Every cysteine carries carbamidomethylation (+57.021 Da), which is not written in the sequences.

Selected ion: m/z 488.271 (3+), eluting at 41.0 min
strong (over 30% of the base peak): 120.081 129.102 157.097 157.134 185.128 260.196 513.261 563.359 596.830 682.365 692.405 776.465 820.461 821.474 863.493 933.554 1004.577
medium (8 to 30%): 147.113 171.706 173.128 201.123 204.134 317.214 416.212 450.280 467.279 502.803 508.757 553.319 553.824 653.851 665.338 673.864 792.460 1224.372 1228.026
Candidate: VGNSTAIQELFKR
How sure: secure, 99%
Calculated monoisotopic mass: 1461.7940 Da
Intensity explained: 56%
Cleavages seen: 10 of 12
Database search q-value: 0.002
Cleavage: one end was not made by the enzyme
Residues the ladder does not order: F11-R13
Peak annotations:
| m/z | ion |
|---|---|
| 120.081 | immonium F |
| 129.102 | a2+ |
| 157.097 | b2+ |
| 157.134 | internal AI-CO |
| 185.128 | internal AI |
| 450.280 | y3+ |
| 467.279 | y7++ |
| 502.803 | y8++ |
| 553.319 | y9++ |
| 553.824 | y9++ 13C |
| 563.359 | y4+ |
| 596.830 | y10++ |
| 653.851 | y11++ |
| 673.864 | y12-NH3++ |
| 682.365 | y12++ |
| 692.405 | y5+ |
| 820.461 | y6+ |
| 933.554 | y7+ |
| 1004.577 | y8+ |

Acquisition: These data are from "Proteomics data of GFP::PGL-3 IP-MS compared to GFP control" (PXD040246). organism=Caenorhabditis elegans. Sample conditions: material: embryos; treatment: heat stress (26 °C); extract: GFP-Trap immunoprecipitation. Protease: trypsin. The instrument in this experiment was Orbitrap Exploris 480; ions were fragmented by HCD.